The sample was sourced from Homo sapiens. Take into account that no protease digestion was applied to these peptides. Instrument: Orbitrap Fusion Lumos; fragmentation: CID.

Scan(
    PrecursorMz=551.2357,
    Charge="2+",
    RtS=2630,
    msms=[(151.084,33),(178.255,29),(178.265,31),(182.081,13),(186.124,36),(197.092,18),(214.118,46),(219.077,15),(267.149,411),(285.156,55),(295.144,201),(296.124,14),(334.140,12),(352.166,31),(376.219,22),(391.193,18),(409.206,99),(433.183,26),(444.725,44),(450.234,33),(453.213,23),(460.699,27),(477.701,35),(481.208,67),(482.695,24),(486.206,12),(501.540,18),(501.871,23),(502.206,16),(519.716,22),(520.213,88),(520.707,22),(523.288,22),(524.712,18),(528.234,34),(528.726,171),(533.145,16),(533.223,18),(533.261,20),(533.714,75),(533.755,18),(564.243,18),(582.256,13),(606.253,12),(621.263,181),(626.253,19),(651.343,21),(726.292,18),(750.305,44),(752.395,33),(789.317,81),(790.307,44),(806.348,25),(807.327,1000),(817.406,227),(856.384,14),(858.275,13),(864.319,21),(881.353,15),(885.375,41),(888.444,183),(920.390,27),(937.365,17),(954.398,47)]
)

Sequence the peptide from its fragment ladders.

The precursor, m/z 551.2357 with charge state 2+, has neutral mass 1100.457 Da.

Reading the y ions from the C-terminus, with water plus a proton (19.018) as the start:
y1 182.081: +163.063 = Y
y2 296.124: +114.043 = N
y3 433.183: +137.059 = H
y4 520.213: +87.030 = S
y5 621.263: +101.050 = T
y6 750.305: +129.042 = E
y7 807.327: +57.022 = G
y8 954.398: +147.071 = F
MH+ minus the last y ion: 147.07 = F

b series, read from the N-terminus, beginning at a proton (1.007):
b2 295.144: +294.137 = perhaps F + F
b3 352.166: +57.022 = G
b4 481.208: +129.042 = E
b5 582.256: +101.048 = T
b7 806.348: +224.092 = maybe H + S; order not shown
b8 920.390: +114.042 = N
Beyond the last b ion, up to the whole peptide (MH+, less water): 163.06 = Y

matched_peptide = FFGETSHNY; calculated_mass = 1100.456 Da.

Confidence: very high, 99%
Explained peaks: 182.081 is y1 | 267.149 is a2 | 295.144 is b2 | 296.124 is y2 | 334.140 is internal-FGE | 352.166 is b3 | 433.183 is y3 | 453.213 is a4 | 460.699 is b8++ | 477.701 is y8++ | 481.208 is b4 | 502.206 is y4-H2O | 520.213 is y4 | 564.243 is b5-H2O | 582.256 is b5 | 621.263 is y5 | 750.305 is y6 | 789.317 is y7-H2O | 790.307 is y7-NH3 | 806.348 is b7 | 807.327 is y7 | 920.390 is b8 | 937.365 is y8-NH3 | 954.398 is y8